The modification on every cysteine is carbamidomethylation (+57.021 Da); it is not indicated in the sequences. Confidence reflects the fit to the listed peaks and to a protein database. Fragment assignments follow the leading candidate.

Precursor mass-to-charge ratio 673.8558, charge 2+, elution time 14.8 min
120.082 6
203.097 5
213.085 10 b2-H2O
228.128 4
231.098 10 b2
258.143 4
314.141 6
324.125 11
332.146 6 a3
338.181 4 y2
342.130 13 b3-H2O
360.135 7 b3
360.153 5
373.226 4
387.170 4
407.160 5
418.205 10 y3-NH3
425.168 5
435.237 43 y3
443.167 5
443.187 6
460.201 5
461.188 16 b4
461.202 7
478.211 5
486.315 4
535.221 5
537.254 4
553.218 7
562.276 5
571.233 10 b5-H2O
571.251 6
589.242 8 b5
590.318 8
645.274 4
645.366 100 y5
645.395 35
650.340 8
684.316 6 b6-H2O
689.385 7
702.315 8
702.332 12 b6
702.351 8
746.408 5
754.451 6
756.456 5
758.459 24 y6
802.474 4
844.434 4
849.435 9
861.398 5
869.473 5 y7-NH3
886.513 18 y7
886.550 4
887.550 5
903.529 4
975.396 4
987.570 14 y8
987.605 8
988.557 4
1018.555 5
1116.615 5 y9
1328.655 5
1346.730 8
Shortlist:
1. [Acetyl]-STETQLPIPYR 0.99
PTMs: acetylation on the N-terminus
Chemical formula: C60H95N15O20
Calculated monoisotopic mass: 1345.6878 Da
Explained intensity: 53%

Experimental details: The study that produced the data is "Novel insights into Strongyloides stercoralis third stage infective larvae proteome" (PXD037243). Organism of origin: Strongyloides stercoralis. Experimental condition: material: infective third-stage larvae (iL3); time: 3 days agar plate culture; extract: RapiGest SF in TEAB lysate, tryptic digest. Peptides were produced with trypsin as the protease. Instrument = TripleTOF 5600.